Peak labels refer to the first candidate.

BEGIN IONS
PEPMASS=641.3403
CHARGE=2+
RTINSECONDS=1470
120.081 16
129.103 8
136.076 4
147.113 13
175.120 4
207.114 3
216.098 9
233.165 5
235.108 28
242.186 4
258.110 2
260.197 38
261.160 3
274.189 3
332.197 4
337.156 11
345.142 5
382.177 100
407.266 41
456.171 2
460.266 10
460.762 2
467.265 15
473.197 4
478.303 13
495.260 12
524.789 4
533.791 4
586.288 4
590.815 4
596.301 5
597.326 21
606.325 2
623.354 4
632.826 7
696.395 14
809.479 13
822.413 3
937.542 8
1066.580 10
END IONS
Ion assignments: 175.120 [y1], 216.098 [b2], 274.189 [y2], 345.142 [b3], 456.171 [b4-NH3], 460.266 [y3], 460.762 [y7-NH3++], 473.197 [b4], 524.789 [y8-H2O++], 533.791 [y8++], 586.288 [b5], 590.815 [y9++], 597.326 [y4], 632.826 [precursor-NH3++], 696.395 [y5], 809.479 [y6], 822.413 [b7], 937.542 [y7], 1066.580 [y8]
ID: TNEQLVHWVR
Probability correct: 0.99
Mods: none
Elemental formula: C57H88N18O16
Intensity explained: 28%
Bonds covered: 9 of 9
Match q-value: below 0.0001
From protein: Zinc-dependent metalloprotease (Celly_1656, F0RAS4)
Organism: Cellulophaga lytica
Precursor neutral mass: 1280.666 Da
Residues whose order the peaks leave open: none

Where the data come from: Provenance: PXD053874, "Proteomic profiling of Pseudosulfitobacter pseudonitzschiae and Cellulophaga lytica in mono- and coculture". Species listed for the study: Cellulophaga lytica and Pseudosulfitobacter pseudonitzschiae. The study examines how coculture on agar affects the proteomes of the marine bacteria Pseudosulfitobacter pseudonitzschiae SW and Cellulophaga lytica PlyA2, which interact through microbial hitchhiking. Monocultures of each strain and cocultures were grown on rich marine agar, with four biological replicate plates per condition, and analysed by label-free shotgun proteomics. Sample conditions: material: cells from agar colonies; medium: RMAR agar (1.2% agar). The peptides result from digestion with trypsin. The fragmentation method was HCD, and the measurements were made on Orbitrap Exploris 480.